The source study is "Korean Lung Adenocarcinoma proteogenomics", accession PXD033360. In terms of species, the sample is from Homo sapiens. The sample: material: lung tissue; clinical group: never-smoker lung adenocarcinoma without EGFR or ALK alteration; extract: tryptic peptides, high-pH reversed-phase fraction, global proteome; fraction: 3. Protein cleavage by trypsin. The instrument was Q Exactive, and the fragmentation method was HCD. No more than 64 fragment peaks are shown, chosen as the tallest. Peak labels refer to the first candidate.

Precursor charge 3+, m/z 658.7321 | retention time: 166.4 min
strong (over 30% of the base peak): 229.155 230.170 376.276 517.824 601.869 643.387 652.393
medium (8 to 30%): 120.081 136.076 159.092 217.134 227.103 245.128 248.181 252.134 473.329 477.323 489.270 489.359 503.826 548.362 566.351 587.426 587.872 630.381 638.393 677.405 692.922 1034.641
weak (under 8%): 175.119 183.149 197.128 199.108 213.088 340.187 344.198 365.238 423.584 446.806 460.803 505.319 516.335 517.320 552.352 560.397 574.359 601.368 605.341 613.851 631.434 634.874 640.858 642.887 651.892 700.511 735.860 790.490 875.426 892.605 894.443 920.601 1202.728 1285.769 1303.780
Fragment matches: 229.155 (y(2)), 587.426 (b(1)), 700.511 (b(2)), 920.601 (b(4)), 460.803 (b(4)++), 1034.641 (b(5)), 517.824 (b(5)++), 566.351 (b(6)++), 1202.728 (b(7)), 601.869 (b(7)++), 1303.780 (b(8)), 652.393 (b(8)++), 1285.769 (b(8)-H2O), 643.387 (b(8)-H2O++), 692.922 (b(9)-H2O++), 892.605 (a(4)), 197.128 (int. VP), 217.134 (int. PF-CO), 245.128 (int. PF), 344.198 (int. VPF), 120.081 (F immonium), 136.076 (Y immonium), 230.170 (intact tag)
Peptide call: [TMT6plex]-K[TMT6plex]IGYNPATVPFVPI
Match confidence: 98%
Next best: none in contention
Modifications: a TMT 6/10/11-plex tag on the N-terminus and a TMT 6/10/11-plex tag on K1
Chemical formula: C90[13C]8H154N18[15N]2O22
Calculated monoisotopic mass: 1973.1756 Da
Precursor mass error: -0.6 ppm
Matched intensity: 63%
Bond coverage: 8 of 13
Measured neutral mass: 1973.174 Da
Order not shown by the fragments: G3-Y4, V9-V12, P13-I14